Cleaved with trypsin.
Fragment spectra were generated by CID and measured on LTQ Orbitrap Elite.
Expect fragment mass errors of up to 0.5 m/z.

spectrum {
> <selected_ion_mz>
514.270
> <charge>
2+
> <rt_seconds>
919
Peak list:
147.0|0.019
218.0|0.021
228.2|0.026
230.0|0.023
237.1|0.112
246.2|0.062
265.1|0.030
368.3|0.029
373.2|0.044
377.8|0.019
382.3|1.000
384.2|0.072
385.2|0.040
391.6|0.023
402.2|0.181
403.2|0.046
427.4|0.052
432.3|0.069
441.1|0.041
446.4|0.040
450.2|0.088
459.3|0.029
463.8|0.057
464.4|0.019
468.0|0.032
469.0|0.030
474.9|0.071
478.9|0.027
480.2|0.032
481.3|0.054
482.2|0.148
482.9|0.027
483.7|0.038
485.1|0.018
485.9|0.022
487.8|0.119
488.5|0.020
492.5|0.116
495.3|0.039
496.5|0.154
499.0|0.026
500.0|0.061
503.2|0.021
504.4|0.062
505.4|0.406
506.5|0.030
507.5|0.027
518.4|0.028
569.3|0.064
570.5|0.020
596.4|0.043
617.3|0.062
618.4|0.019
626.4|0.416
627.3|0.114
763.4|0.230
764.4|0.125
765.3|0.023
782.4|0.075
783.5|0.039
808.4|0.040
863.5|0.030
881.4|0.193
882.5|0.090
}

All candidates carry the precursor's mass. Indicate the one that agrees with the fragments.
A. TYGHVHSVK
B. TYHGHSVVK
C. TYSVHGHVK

(B)
Series b and y, matched ions: 13 for A, 17 for B and 10 for C.

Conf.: 0.99
Assignments: 147.0 -> y1, 246.2 -> y2, 432.3 -> y4, 569.3 -> y5, 626.4 -> y6, 763.4 -> y7, 382.3 -> y7++, 265.1 -> b2, 402.2 -> b3, 459.3 -> b4, 596.4 -> b5, 782.4 -> b7, 881.4 -> b8, 228.2 -> y2-H2O, 384.2 -> b3-H2O, 863.5 -> b8-H2O, 237.1 -> a2, 505.4 -> precursor-H2O++, 403.2 -> b3 M+1, 570.5 -> y5 M+1, 627.3 -> y6 M+1, 783.5 -> b7 M+1, 882.5 -> b8 M+1